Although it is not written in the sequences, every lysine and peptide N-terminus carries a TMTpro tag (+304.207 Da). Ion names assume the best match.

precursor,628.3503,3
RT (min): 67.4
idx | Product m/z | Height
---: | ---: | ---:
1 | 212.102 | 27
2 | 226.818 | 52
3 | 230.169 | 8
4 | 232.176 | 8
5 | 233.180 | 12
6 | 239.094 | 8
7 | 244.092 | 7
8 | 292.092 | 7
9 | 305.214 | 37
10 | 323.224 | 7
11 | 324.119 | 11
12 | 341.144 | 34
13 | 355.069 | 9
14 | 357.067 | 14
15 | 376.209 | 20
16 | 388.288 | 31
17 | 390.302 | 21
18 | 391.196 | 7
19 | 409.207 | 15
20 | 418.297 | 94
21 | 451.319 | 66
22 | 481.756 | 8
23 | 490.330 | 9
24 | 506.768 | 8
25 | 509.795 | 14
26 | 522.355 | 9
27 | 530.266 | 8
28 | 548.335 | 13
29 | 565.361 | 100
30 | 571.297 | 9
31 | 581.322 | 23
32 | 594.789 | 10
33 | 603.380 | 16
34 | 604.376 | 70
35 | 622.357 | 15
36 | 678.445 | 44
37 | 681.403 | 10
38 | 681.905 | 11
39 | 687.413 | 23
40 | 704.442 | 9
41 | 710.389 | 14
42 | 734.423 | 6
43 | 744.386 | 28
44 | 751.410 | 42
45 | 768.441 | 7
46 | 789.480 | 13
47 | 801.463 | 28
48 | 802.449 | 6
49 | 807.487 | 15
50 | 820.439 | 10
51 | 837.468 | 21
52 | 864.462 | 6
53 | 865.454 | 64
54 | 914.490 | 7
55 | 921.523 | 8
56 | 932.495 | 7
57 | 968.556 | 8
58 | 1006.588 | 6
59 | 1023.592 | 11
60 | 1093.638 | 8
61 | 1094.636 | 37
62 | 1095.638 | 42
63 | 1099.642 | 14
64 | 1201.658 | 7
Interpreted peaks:
| m/z | ion |
|---|---|
| 451.319 | y1 |
| 565.361 | y2 |
| 678.445 | y3 |
| 807.487 | y4 |
| 921.523 | y5 |
| 509.795 | y6(2+) |
| 418.297 | b1 |
| 604.376 | b2 |
| 751.410 | b3 |
| 865.454 | b4 |
| 548.335 | y2-17 |
| 789.480 | y4-18 |
| 687.413 | b3-64 |
| 390.302 | a1 |
| 212.102 | int NP |
| 244.092 | int NE |
| 341.144 | int PNE |
| 305.214 | tag ion |
Putative IDs:
1. IWM[Oxidation]NPNELNK: firm
Mods: oxidation on M3
Precursor error: +1.2 ppm
Matched intensity: 52%
Backbone bonds with an ion: 9 of 9
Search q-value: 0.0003
Observed mass: 1882.029 Da

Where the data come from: The peptides come from proteins digested with trypsin. These spectra were measured on Orbitrap Fusion Lumos.